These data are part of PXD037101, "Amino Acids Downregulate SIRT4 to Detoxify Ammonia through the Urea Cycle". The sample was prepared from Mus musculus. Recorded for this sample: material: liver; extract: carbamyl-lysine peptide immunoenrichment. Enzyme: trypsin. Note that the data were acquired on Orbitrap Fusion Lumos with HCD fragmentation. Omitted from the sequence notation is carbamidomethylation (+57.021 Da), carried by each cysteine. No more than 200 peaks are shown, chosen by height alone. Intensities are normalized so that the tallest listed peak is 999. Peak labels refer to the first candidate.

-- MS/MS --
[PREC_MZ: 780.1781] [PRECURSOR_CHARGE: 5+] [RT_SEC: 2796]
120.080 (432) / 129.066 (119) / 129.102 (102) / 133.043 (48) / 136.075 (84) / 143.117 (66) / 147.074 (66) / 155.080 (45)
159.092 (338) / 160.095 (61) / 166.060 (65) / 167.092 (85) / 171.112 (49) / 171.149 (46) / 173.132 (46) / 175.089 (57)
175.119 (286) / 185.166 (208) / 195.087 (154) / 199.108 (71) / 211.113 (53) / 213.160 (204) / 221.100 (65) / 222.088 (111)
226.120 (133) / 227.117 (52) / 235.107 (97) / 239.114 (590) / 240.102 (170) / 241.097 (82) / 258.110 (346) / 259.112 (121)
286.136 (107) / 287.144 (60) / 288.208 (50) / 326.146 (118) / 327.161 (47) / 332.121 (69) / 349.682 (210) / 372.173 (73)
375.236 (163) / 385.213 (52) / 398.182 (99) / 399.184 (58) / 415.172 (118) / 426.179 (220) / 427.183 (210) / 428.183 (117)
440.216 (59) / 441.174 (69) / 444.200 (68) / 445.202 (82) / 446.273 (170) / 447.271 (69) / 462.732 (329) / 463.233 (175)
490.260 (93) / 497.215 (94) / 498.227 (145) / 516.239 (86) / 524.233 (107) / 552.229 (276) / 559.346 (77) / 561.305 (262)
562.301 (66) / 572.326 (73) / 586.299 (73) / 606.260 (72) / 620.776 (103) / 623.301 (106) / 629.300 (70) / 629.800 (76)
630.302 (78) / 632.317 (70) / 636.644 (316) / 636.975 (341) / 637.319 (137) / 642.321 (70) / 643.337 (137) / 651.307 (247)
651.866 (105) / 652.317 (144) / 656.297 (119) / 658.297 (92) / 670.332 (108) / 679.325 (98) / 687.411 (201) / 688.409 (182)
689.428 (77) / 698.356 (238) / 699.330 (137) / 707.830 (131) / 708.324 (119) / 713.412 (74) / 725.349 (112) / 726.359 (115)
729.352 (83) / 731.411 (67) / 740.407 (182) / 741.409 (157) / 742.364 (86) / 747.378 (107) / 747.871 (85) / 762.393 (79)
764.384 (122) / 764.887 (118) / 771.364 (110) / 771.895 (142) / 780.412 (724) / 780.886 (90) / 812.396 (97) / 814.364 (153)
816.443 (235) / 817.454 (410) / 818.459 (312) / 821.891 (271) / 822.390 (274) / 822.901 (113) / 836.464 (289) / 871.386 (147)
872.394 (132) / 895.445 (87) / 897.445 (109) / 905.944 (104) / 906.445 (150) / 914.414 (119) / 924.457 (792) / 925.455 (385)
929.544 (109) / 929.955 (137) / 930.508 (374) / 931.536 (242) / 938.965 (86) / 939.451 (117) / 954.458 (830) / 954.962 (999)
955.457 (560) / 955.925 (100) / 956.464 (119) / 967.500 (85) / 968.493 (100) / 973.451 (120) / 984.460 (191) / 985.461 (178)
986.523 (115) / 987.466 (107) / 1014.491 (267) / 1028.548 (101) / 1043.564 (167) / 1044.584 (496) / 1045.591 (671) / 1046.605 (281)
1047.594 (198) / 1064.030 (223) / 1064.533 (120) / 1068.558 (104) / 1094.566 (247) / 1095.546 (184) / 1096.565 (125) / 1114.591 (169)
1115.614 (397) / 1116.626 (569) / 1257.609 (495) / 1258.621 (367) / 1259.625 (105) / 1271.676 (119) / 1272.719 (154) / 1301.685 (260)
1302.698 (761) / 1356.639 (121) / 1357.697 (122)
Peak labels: 120.08 -> imm F, 136.08 -> imm Y, 175.12 -> y1+, 221.10 -> b2-H2O+, 239.11 -> b2+, 288.21 -> y2+, 326.15 -> b3+, 349.68 -> y6++, 375.24 -> y3+, 441.17 -> b4+, 462.73 -> y8++, 463.23 -> y8++ iso1, 490.26 -> y4+, 561.31 -> y5+, 620.78 -> b12-H2O++, 629.80 -> b12++, 630.30 -> b12++ iso1, 636.64 -> y17+++, 636.98 -> y17+++ iso1, 656.30 -> b6+, 670.33 -> y12-NH3++, 679.33 -> b13++, 698.36 -> y6+, 699.33 -> b14-NH3++, 707.83 -> b14++, 747.38 -> y13++, 764.38 -> b15++, 764.89 -> b15++ iso1, 821.89 -> b16++, 822.39 -> b16++ iso1, 905.94 -> y16++, 906.45 -> y8-H2O+, 924.46 -> y8+, 925.46 -> y8+ iso1, 954.46 -> y17++, 954.96 -> y17++ iso1, 955.46 -> y17++ iso2, 973.45 -> b9+, 1094.57 -> y10+, 1257.61 -> y11+, 1258.62 -> y11+ iso1, 1259.63 -> y11+ iso2
Top hit: THSDSKPYGPTSVGLDFSLPGMEHVYGIPEHADSLR, 99%
Modified residues: none
Formula: C172H258N46O56S
Calculated mass: 3895.8476 Da
Precursor mass error: +1.7 ppm
Bonds covered: 22 of 35
Protein match: Neutral alpha-glucosidase AB (Ganab, Q8BHN3)
Position in protein: 232-267
Organism: Mus musculus
Order not fixed by the main ion series: T1-H2, S5-K6, P7-G9, P10-S12, F17-L19, G21-E23, H24-V25, G27-I28, P29-E30